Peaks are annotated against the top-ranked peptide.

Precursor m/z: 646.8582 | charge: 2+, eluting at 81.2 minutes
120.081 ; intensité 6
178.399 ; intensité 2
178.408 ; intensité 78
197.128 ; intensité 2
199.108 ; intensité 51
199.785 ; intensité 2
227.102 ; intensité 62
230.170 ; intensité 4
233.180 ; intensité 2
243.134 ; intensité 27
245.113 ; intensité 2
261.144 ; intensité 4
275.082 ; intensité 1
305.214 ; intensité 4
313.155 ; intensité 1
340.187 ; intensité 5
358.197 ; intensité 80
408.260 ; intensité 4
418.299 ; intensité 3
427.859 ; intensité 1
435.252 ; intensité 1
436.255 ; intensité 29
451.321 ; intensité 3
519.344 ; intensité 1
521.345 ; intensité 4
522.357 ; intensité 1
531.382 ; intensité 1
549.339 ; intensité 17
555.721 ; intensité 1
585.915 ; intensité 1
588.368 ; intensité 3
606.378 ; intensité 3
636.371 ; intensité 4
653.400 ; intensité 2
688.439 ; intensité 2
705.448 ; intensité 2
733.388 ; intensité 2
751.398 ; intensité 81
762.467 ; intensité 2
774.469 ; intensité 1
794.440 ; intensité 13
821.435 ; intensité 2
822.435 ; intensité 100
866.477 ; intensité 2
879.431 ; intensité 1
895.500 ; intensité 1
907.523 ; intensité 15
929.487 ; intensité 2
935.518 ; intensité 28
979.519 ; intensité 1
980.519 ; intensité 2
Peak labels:
y2 +EL	261.14
y3 +P	358.20
b1 +[+304.2071]-M	436.26
b2 +I	549.34
b3 +S	636.37
b4 +D	751.40
b5 +A	822.44
b6 +I	935.52
y2-H2O	243.13
y3-H2O	340.19
b4-H2O	733.39
a1	408.26
a2	521.35
a5	794.44
a6	907.52
internal PE-CO	199.11
internal PE	227.10
intact tag	305.21
Possible identities:
#1 [+304.2071]-MISDAIPEL (prob. 0.99)
Modifications: a TMTpro tag on the N-terminus | Molecular formula: C51[13C]7H98N10[15N]2O18S | Calculated mass: 1291.7018 Da | Mass error: +0.0 ppm | Backbone bonds with an ion: 7 of 8 | Protein match: Malate dehydrogenase, mitochondrial (MDH2, P40926) | Location: 315-323 | Precursor neutral mass: 1291.702 Da | Peptide ends: one end was not made by the enzyme | Residues whose order the peaks leave open: E8-L9

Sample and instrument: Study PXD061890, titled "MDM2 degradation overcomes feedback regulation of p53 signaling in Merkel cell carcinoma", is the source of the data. The biological source of the sample is Homo sapiens. Peptides were generated by digestion with trypsin. Acquisition details: instrument Orbitrap Fusion Lumos, fragmentation HCD.